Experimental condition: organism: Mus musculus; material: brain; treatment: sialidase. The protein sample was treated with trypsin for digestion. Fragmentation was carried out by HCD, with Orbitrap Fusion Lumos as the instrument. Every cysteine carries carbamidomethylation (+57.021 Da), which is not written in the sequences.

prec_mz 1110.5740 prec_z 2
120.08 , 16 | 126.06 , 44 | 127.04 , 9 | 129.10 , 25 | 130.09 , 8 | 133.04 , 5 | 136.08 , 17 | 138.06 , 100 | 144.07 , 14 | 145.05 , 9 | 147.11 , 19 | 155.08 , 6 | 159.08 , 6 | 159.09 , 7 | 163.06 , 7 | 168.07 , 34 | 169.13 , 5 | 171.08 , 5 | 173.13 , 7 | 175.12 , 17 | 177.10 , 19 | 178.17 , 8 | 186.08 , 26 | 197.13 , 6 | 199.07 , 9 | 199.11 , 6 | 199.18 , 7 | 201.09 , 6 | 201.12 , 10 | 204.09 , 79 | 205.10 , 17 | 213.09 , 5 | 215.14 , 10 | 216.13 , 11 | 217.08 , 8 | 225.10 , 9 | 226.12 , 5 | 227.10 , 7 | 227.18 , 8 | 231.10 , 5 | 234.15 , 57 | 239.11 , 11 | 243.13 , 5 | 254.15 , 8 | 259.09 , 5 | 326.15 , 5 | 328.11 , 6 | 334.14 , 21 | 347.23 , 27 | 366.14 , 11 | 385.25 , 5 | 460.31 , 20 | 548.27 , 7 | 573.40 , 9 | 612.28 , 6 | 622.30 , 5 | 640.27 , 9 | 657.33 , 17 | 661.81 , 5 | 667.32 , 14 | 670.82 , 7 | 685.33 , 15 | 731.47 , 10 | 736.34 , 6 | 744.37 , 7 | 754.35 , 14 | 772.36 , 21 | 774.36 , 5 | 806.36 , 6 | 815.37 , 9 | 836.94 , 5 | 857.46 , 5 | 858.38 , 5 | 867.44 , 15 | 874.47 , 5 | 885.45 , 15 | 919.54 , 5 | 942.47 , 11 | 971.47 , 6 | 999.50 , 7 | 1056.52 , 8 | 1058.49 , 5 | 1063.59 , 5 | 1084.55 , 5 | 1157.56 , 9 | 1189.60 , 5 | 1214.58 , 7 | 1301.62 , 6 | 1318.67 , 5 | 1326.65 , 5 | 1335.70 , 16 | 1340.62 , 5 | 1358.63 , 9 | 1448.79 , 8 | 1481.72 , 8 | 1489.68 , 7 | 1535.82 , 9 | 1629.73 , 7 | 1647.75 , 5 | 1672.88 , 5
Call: FQLTHSLGGGTDSGMGTLLISK, probable, 90%
Modifications: none
Chemical formula: C96H158N26O32S
Calculated mass: 2219.1256 Da
Mass error: +3.5 ppm
Share of listed intensity explained: 26%
Bonds covered: 9 of 21
Protein: Tubulin beta chain (LOC533307, A0ABI0NQK9)
Measured neutral mass: 2219.133 Da
Specificity: one end was not made by the enzyme
Residues the ladder does not order: F1-D12, G16-T17
Interpreted peaks:
y2+ 234.15
y3+ 347.23
y1-H2O+ 129.10
y4+ 460.31
y1+ 147.11
immonium F 120.08
b8-NH3+ 867.44
y2-H2O+ 216.13
y7+ 731.47
b14+ 1358.63
y5+ 573.40
b17-H2O++ 815.37
y1-NH3+ 130.09
b14-H2O++ 670.82
b12+ 1214.58
b17-H2O+ 1629.73
b15+ 1489.68
b13+ 1301.62
b15-H2O++ 736.34
GTLL internal 385.25
b17+ 1647.75
b14-H2O+ 1340.62
THS internal 326.15
y14-H2O+ 1318.67
y9+ 919.54